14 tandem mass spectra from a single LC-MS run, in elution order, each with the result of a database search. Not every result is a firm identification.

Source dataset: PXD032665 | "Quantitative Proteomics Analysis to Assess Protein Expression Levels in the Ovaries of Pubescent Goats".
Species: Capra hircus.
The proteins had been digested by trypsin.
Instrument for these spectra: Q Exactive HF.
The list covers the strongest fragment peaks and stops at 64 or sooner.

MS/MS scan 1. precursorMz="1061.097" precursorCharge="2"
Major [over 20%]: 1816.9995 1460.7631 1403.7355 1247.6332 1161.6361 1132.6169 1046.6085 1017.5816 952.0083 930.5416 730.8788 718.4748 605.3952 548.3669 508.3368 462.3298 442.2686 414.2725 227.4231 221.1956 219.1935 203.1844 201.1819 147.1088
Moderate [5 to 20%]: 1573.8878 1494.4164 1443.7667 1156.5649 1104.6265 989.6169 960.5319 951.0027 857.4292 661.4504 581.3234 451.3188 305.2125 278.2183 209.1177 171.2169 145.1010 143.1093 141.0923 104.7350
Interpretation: [iTRAQ8plex]-HK[iTRAQ8plex]DDSPD[Carbamidomethyl]LPK[iTRAQ8plex]
Confidence in the match: 65%
Other candidates: [iTRAQ8plex]-HK[iTRAQ8plex]D[Carbamidomethyl]DSPDLPK[iTRAQ8plex], 5%
The doubt is over which residue is modified.
Annotation (top candidate): tag ion 305.2125 | a_1 414.2725 | b_1 442.2686 | y_1 451.3188 | y_2 548.3669 | y_3 661.4504 | b_7++ 730.8788 | y_5 930.5416 | b_3 989.6169 | y_6 1017.5816 | b_4 1104.6265 | y_7 1132.6169 | y_8 1247.6332 | b_7 1460.7631

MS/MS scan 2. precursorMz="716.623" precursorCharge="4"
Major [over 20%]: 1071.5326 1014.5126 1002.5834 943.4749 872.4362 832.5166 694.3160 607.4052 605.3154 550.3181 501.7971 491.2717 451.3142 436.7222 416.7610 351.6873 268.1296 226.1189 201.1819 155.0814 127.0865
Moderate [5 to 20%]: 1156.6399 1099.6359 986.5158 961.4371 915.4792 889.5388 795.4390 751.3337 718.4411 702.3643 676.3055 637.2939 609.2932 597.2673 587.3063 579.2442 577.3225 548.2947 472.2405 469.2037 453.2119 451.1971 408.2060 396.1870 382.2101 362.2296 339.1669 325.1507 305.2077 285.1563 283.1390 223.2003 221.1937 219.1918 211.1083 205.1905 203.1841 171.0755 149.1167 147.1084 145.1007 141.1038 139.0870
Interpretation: [iTRAQ8plex]-GEGGPP[Oxidation]GAAGPP[Oxidation]GGSGPAGPP[Oxidation]GPQGVK[iTRAQ8plex]
Confidence in the match: 65%
Annotation: internal GP-CO 127.0865 | internal GP 155.0814 | internal P[Oxidation]G 171.0755 | internal PP[Oxidation] 211.1083 | internal PQ 226.1189 | internal GPP[Oxidation] 268.1296 | internal GPQ 283.1390 | internal QGV 285.1563 | internal GGPP[Oxidation] 325.1507 | internal PP[Oxidation]GA 339.1669 | b_1 362.2296 | internal P[Oxidation]GPQ 396.1870 | y_5++ 416.7610 | y_1 451.3142 | internal PP[Oxidation]GGSG 469.2037 | b_2 491.2717 | y_7++ 501.7971 | b_3 548.2947 | y_8++ 550.3181 | a_4 577.3225 | b_4-H2O 587.3063 | b_4 605.3154 | y_3 607.4052 | b_5 702.3643 | y_4-NH3 718.4411 | y_5 832.5166 | b_7 872.4362 | y_6 889.5388 | a_8 915.4792 | b_8 943.4749 | a_9 986.5158 | y_7 1002.5834 | b_9 1014.5126 | b_10 1071.5326 | y_8 1099.6359 | y_9 1156.6399

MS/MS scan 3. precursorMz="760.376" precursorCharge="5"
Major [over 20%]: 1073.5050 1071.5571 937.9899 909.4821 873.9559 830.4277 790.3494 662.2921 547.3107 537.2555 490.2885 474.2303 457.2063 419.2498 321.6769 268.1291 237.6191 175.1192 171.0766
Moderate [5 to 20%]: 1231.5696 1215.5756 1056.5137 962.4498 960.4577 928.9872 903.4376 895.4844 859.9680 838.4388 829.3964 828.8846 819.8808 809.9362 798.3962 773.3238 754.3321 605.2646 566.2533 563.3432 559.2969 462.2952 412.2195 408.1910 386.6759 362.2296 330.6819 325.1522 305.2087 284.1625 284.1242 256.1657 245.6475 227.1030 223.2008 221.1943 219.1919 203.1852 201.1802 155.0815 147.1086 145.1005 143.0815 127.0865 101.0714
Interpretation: [iTRAQ8plex]-GGAGP[Oxidation]P[Oxidation]GP[Oxidation]EGGK[iTRAQ8plex]GAAGPP[Oxidation]GPP[Oxidation]GSAGTP[Oxidation]GLQGMP[Oxidation]GER
Confidence in the match: 65%
Annotation: immonium Q 101.0714 | internal GP-CO 127.0865 | internal AA 143.0815 | internal GP 155.0815 | internal GP[Oxidation] 171.0766 | y_1 175.1192 | internal P[Oxidation]P[Oxidation] 227.1030 | y_4++ 237.6191 | internal GPP[Oxidation] 268.1291 | internal GP[Oxidation]P[Oxidation] 284.1242 | internal P[Oxidation]GL 284.1625 | internal GPP[Oxidation]G 325.1522 | b_1 362.2296 | y_7-H2O++ 386.6759 | internal P[Oxidation]GLQ 412.2195 | b_2 419.2498 | y_4-NH3 457.2063 | a_3 462.2952 | y_4 474.2303 | b_3 490.2885 | y_10++ 537.2555 | b_4 547.3107 | y_5 605.2646 | y_6 662.2921 | y_7-NH3 773.3238 | y_7 790.3494 | b_12++ 809.9362 | y_17-H2O++ 819.8808 | y_17++ 828.8846 | b_7 830.4277 | b_13++ 838.4388 | b_14++ 873.9559 | y_8 903.4376 | b_15++ 909.4821 | b_16-H2O++ 928.9872 | b_16++ 937.9899 | y_9 960.4577 | y_20++ 962.4498 | b_19++ 1071.5571 | y_10 1073.5050 | y_12 1231.5696

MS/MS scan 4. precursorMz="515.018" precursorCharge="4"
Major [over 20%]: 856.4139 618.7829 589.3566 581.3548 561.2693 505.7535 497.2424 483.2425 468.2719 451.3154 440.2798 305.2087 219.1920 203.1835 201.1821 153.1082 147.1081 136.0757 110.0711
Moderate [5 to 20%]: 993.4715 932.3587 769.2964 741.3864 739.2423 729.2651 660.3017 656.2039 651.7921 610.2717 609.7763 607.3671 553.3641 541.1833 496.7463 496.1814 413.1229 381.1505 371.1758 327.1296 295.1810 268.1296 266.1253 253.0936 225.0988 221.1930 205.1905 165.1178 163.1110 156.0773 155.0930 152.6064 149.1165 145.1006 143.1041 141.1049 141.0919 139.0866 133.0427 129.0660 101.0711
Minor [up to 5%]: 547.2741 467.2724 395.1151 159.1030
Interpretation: [iTRAQ8plex]-YIC[Carbamidomethyl]DHQDT[Dehydrated]LSSK[iTRAQ8plex]
Confidence in the match: 35%
Other candidates: [iTRAQ8plex]-YIC[Carbamidomethyl]DHQDTLSS[Dehydrated]K[iTRAQ8plex], 20%; [iTRAQ8plex]-YIC[Carbamidomethyl]DHQDTLS[Dehydrated]SK[iTRAQ8plex], 20%; [iTRAQ8plex]-YIC[Carbamidomethyl]DHQD[Dehydrated]TLSSK[iTRAQ8plex], 15%
The doubt is over which residue is modified.
Annotation (top candidate): immonium Q 101.0711 | immonium H 110.0711 | immonium C(cam) 133.0427 | immonium Y 136.0757 | internal DH-CO 225.0988 | internal DH 253.0936 | internal HQ 266.1253 | tag ion 305.2087 | internal QDT[Dehydrated] 327.1296 | internal DHQ 381.1505 | internal C[Carbamidomethyl]DH 413.1229 | a_1 440.2798 | y_1 451.3154 | b_1 468.2719 | b_5++ 497.2424 | internal C[Carbamidomethyl]DHQ 541.1833 | a_2 553.3641 | b_6++ 561.2693 | b_2 581.3548 | y_3-H2O 607.3671 | b_7-H2O++ 609.7763 | b_7-NH3++ 610.2717 | b_7++ 618.7829 | b_8-NH3++ 651.7921 | b_8++ 660.3017 | b_3 741.3864 | b_4 856.4139 | b_5 993.4715

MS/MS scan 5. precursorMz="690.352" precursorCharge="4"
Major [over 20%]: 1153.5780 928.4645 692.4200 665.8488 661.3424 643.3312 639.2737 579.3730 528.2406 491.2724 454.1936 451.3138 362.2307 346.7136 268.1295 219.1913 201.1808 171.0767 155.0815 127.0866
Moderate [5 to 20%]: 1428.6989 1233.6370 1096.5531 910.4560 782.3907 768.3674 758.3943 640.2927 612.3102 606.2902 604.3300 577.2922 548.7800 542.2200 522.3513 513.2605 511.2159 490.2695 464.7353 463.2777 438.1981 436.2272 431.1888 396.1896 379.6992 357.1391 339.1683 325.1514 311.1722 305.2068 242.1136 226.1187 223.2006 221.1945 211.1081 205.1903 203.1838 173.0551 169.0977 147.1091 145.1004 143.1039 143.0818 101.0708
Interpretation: [iTRAQ8plex]-GEP[Oxidation]GPP[Oxidation]GPAGFAGPP[Oxidation]GADGQP[Oxidation]GAK[iTRAQ8plex]
Confidence in the match: 75%
Annotation: immonium Q 101.0708 | internal GP-CO 127.0866 | internal P[Oxidation]G-CO 143.0818 | internal GP 155.0815 | internal PA 169.0977 | internal P[Oxidation]G 171.0767 | internal DG 173.0551 | internal PP[Oxidation] 211.1081 | internal GPA 226.1187 | internal QP[Oxidation] 242.1136 | internal P[Oxidation]GP 268.1295 | internal GPP[Oxidation]G 325.1514 | y_4++ 346.7136 | internal P[Oxidation]GAD 357.1391 | b_1 362.2307 | internal P[Oxidation]GPP[Oxidation]G 438.1981 | y_1 451.3138 | internal PP[Oxidation]GAD 454.1936 | a_2 463.2777 | b_2 491.2724 | internal PP[Oxidation]GADG 511.2159 | y_2 522.3513 | internal P[Oxidation]GADGQ 542.2200 | y_3 579.3730 | b_3 604.3300 | b_4-H2O 643.3312 | b_4 661.3424 | y_11++ 665.8488 | y_4 692.4200 | b_5 758.3943 | b_7-H2O 910.4560 | b_7 928.4645 | b_9 1096.5531 | b_10 1153.5780 | y_10 1233.6370 | b_13 1428.6989

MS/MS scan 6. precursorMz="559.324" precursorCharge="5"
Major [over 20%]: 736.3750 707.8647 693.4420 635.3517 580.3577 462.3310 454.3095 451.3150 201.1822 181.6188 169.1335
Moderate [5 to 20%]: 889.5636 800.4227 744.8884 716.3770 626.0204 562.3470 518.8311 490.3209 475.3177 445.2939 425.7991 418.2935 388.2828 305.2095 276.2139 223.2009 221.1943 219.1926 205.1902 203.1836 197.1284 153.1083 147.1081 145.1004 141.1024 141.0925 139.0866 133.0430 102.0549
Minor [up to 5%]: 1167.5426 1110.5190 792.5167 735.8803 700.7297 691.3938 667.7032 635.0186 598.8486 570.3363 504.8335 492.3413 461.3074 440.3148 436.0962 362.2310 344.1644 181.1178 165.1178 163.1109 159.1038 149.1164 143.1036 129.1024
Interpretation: [iTRAQ8plex]-LK[iTRAQ8plex]EC[Carbamidomethyl]C[Carbamidomethyl]D[Carbamidomethyl]K[iTRAQ8plex]PVLEK[iTRAQ8plex]
Confidence in the match: 40%
Other candidates: [iTRAQ8plex]-LK[iTRAQ8plex]E[Carbamidomethyl]C[Carbamidomethyl]C[Carbamidomethyl]DK[iTRAQ8plex]PVLEK[iTRAQ8plex], 35%
The doubt is over which residue is modified.
Annotation (top candidate): immonium E 102.0549 | immonium C(cam) 133.0430 | tag ion 305.2095 | b_1 418.2935 | b_2++ 425.7991 | y_1 451.3150 | b_3++ 490.3209 | y_2-H2O 562.3470 | b_4++ 570.3363 | y_2 580.3577 | b_7+++ 635.3517 | b_8+++ 667.7032 | y_3 693.4420 | b_9+++ 700.7297 | b_6++ 736.3750 | y_4 792.5167 | y_5 889.5636

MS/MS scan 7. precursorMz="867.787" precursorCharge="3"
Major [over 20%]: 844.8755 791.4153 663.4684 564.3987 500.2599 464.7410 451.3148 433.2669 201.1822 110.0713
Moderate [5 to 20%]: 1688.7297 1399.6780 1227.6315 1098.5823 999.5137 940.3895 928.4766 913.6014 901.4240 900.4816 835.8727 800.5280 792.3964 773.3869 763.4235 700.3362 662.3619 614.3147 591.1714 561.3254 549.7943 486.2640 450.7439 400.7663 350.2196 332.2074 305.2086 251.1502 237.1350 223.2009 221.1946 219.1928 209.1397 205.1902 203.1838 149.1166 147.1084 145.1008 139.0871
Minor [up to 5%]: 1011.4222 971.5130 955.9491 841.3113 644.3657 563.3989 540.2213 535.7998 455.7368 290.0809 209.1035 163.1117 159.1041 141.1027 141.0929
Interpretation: [iTRAQ8plex]-QQTEHAVEGDC[Propionamide]DIHVLK[iTRAQ8plex]
Confidence in the match: 75%
Annotation: immonium H 110.0713 | internal HA 209.1035 | internal HV-CO 209.1397 | internal HV 237.1350 | internal IH 251.1502 | internal DC[Propionamide] 290.0809 | internal IHV 350.2196 | y_4++ 400.7663 | b_1 433.2669 | y_1 451.3148 | b_5-H2O++ 455.7368 | b_5++ 464.7410 | b_6++ 500.2599 | internal C[Propionamide]DIH 540.2213 | b_7++ 549.7943 | b_2 561.3254 | y_2 564.3987 | b_8++ 614.3147 | b_3-H2O 644.3657 | y_3 663.4684 | b_10++ 700.3362 | a_4 763.4235 | b_4 791.4153 | y_4 800.5280 | b_12-H2O++ 835.8727 | b_12++ 844.8755 | a_5 900.4816 | b_13++ 901.4240 | y_5 913.6014 | b_5 928.4766 | a_6 971.5130 | b_6 999.5137 | b_7 1098.5823 | b_8 1227.6315 | b_10 1399.6780 | b_12 1688.7297

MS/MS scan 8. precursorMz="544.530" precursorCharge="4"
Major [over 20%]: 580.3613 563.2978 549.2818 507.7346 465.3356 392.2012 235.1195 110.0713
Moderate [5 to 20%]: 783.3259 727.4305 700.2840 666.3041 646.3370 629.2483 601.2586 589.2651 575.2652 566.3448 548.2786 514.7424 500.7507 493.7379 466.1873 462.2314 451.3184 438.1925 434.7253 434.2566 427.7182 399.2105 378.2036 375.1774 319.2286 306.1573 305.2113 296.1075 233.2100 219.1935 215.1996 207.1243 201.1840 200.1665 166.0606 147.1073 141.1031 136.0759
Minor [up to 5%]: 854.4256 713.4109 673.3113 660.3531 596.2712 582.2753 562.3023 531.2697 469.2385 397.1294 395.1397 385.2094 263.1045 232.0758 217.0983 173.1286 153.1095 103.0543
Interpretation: no peptide assigned

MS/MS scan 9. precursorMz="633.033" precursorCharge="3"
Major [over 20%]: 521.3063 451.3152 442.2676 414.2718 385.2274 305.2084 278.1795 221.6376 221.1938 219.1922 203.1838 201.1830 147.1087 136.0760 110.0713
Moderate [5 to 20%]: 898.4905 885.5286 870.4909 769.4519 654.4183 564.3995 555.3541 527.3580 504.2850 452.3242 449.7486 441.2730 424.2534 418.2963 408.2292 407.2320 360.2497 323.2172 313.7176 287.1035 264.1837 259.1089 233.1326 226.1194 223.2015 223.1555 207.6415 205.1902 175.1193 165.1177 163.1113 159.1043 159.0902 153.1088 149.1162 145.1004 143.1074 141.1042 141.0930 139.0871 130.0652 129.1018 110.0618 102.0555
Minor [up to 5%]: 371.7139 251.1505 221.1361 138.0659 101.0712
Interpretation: [iTRAQ8plex]-HLVDEPQN[Ammonia-loss]LIK[iTRAQ8plex]
Confidence in the match: 30%
Other candidates: [iTRAQ8plex]-HLVDEPQ[Ammonia-loss]NLIK[iTRAQ8plex], 25%
The doubt is over which residue is modified.
Annotation (top candidate): immonium Q 101.0712 | immonium E 102.0555 | immonium H 110.0713 | b_1++ 221.6376 | internal PQ 226.1194 | b_2++ 278.1795 | tag ion 305.2084 | b_4++ 385.2274 | a_1 414.2718 | b_1 442.2676 | b_5++ 449.7486 | y_1 451.3152 | a_2 527.3580 | b_2 555.3541 | y_2 564.3995 | b_3 654.4183 | b_4 769.4519 | a_5 870.4909 | y_5-NH3 885.5286 | b_5 898.4905

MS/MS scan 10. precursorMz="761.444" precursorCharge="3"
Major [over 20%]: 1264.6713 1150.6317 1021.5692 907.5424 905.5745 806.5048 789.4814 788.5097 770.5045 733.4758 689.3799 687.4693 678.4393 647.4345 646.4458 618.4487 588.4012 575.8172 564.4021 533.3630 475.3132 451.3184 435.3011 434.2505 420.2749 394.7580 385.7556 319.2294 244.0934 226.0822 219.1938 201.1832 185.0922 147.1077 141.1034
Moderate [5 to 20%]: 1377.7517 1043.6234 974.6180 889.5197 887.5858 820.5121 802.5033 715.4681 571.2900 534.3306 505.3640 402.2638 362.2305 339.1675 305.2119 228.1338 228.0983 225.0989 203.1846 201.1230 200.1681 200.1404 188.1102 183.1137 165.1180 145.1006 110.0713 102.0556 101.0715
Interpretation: unidentified

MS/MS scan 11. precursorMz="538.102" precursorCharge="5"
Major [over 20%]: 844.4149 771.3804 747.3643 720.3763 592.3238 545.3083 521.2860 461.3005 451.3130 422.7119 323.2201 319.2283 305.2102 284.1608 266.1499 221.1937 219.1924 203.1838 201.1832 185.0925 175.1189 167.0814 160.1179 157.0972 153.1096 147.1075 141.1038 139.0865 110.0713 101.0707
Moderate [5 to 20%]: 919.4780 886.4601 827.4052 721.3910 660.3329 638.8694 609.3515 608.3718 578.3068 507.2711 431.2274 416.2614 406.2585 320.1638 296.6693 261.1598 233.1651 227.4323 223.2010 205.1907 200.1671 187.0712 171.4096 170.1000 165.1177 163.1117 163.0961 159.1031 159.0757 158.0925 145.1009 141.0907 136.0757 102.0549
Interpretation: unknown

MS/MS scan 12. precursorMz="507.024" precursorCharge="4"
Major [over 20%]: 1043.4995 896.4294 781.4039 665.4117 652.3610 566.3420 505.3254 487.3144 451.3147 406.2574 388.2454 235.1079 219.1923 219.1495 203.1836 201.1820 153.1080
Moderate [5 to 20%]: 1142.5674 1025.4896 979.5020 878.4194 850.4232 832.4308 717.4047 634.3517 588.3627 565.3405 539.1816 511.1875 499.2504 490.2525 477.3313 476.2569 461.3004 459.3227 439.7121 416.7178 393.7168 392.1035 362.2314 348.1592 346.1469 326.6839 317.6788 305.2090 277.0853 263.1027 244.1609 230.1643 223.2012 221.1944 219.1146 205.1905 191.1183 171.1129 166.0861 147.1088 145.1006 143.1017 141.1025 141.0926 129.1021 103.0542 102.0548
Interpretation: [iTRAQ8plex]-TVM[Oxidation]EN[Deamidated]FVAFVDK[iTRAQ8plex]
Confidence in the match: 99%
Annotation: immonium E 102.0548 | internal VA 171.1129 | internal N[Deamidated]F-CO 235.1079 | internal N[Deamidated]F 263.1027 | internal M[Oxidation]E 277.0853 | tag ion 305.2090 | b_1 406.2574 | y_1 451.3147 | a_2 477.3313 | b_2-H2O 487.3144 | b_2 505.3254 | internal M[Oxidation]EN[Deamidated]F 539.1816 | y_2 566.3420 | b_3-CH4SO 588.3627 | b_3-H2O 634.3517 | b_3 652.3610 | y_3 665.4117 | b_4-CH4SO 717.4047 | b_4 781.4039 | b_5-CH4SO 832.4308 | b_5-H2O 878.4194 | b_5 896.4294 | b_6-CH4SO 979.5020 | b_6-H2O 1025.4896 | b_6 1043.4995 | b_7 1142.5674

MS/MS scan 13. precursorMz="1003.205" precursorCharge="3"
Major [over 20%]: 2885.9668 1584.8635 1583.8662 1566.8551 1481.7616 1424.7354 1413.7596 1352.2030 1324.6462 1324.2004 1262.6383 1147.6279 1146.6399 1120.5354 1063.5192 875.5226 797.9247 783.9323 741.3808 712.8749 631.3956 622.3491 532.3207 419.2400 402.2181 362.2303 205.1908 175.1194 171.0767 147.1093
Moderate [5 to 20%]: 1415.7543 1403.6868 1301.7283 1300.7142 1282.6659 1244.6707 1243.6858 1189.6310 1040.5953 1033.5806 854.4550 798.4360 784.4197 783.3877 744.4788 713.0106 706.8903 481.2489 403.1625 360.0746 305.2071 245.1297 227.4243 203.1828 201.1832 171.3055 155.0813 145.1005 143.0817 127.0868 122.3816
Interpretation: [iTRAQ8plex]-GPP[Oxidation]GRP[Oxidation]GLP[Oxidation]GADGLP[Oxidation]GPP[Oxidation]GTMLVLPFR
Confidence in the match: 40%
Other candidates: [iTRAQ8plex]-GP[Oxidation]P[Oxidation]GRPGLP[Oxidation]GADGLP[Oxidation]GPP[Oxidation]GTMLVLPFR, 15%; [iTRAQ8plex]-GP[Oxidation]P[Oxidation]GRP[Oxidation]GLPGADGLP[Oxidation]GPP[Oxidation]GTMLVLPFR, 15%
The doubt is over which residue is modified.
Annotation (top candidate): internal GP-CO 127.0868 | internal P[Oxidation]G-CO 143.0817 | internal GP 155.0813 | internal P[Oxidation]G 171.0767 | y_1 175.1194 | internal ML 245.1297 | b_1 362.2303 | y_3-NH3 402.2181 | internal P[Oxidation]GTM 403.1625 | y_3 419.2400 | y_4 532.3207 | y_11++ 622.3491 | y_5 631.3956 | b_12++ 712.8749 | b_13++ 741.3808 | y_6 744.4788 | y_15-NH3++ 783.9323 | b_14++ 797.9247 | b_15++ 854.4550 | y_7 875.5226 | y_9 1033.5806 | y_10 1146.6399 | y_11 1243.6858 | y_12 1300.7142 | y_12 13C 1301.7283 | y_13 1413.7596 | b_12 1424.7354 | b_13 1481.7616 | y_15-NH3 1566.8551 | y_15 1583.8662 | y_15 13C 1584.8635

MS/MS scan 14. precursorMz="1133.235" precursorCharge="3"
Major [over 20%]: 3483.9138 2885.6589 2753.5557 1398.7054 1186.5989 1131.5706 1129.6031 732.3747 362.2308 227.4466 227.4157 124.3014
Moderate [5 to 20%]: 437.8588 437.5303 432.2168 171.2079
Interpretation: [iTRAQ8plex]-GPSGEP[Oxidation]GTAGPP[Oxidation]GTP[Oxidation]GPQGFLGPP[Oxidation]GFLGLP[Oxidation]GSR
Confidence in the match: 25%
Annotation: b_1 362.2308 | y_4 432.2168 | b_5 732.3747 | y_11 1129.6031 | b_10 1131.5706 | y_12 1186.5989 | b_13 1398.7054